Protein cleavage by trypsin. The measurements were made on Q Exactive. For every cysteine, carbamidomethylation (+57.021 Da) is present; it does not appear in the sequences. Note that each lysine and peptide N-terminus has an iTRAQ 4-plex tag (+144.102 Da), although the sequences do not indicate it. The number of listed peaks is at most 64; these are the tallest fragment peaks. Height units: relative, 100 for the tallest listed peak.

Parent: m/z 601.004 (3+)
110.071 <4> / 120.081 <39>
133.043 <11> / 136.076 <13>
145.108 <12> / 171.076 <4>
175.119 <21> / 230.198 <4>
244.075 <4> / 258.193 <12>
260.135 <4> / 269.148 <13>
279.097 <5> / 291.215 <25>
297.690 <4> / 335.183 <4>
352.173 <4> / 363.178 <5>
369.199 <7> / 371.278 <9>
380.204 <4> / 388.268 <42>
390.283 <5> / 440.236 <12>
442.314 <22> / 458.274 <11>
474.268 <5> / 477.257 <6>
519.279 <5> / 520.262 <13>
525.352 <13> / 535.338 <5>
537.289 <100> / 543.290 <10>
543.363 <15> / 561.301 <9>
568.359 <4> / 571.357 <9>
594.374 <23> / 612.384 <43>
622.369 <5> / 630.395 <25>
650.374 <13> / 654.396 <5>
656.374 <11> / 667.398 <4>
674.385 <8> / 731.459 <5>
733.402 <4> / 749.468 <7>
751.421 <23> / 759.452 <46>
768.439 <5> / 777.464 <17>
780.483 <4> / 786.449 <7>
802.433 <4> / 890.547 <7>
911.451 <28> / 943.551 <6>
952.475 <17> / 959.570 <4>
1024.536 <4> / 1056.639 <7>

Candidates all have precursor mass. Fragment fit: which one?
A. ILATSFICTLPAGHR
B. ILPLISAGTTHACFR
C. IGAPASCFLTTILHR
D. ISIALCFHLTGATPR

A

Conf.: confident
Assignments: 110.071 -> H immonium | 120.081 -> F immonium | 133.043 -> C(cam) immonium | 145.108 -> cleaved tag | 175.119 -> y1 | 230.198 -> a1 | 258.193 -> b1 | 269.148 -> y5²⁺ | 352.173 -> y3-NH3 | 363.178 -> int PAGH | 369.199 -> y3 | 371.278 -> b2 | 440.236 -> y4 | 442.314 -> b3 | 520.262 -> y5-NH3 | 525.352 -> b4-H2O | 537.289 -> y5 | 543.363 -> b4 | 612.384 -> b5-H2O | 630.395 -> b5 | 650.374 -> y6 | 749.468 -> a6 | 751.421 -> y7 | 759.452 -> b6-H2O | 777.464 -> b6 | 890.547 -> b7 | 911.451 -> y8 | 1024.536 -> y9